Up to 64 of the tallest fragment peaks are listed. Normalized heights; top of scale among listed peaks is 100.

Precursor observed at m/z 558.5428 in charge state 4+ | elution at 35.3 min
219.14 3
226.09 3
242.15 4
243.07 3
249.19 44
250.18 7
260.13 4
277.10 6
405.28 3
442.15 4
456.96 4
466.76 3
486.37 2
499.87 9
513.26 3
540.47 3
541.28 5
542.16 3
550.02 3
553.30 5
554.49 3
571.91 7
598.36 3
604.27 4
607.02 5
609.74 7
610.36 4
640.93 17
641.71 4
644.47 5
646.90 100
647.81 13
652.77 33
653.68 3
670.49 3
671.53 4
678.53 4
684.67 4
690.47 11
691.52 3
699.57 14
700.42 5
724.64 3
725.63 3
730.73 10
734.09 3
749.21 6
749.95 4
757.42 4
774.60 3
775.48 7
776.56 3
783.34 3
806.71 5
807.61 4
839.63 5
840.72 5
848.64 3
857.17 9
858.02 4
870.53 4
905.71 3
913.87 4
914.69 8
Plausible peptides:
1) YIQNTDVGKGNEHMATVILK (99%)
Modifications: none | Chemical formula: C97H159N27O31S | Calculated mass: 2230.1416 Da | Precursor mass error: +0.2 ppm | Backbone bonds with an ion: 7 of 19 | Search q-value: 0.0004 | From protein: Cytochrome b5 (Ccel_0362, B8I5T0) | Organism: Ruminiclostridium cellulolyticum
Ions assigned:
644.47  y6
775.48  y7
699.57  y13(2+)
499.87  y14(3+)
857.17  y16(2+)
652.77  y18(3+)
277.10  b2
405.28  b3
249.19  a2
690.47  y13-18(2+) or y19(3+)
776.56  y7 13C

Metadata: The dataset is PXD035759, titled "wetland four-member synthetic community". The sample: organism: Ruminiclostridium cellulolyticum + Desulfovibrio vulgaris + Methanospirillum hungatei + Methanosaeta concilii; strain: H10 + Hildenborough + JF-1 + GP6; material: cells (quad-culture cell pellet); medium: modified VM medium with 10 g/L cellulose. The digesting enzyme was trypsin. Setup: LTQ Orbitrap Elite, HCD. Expect fragment mass errors of up to 0.5 m/z.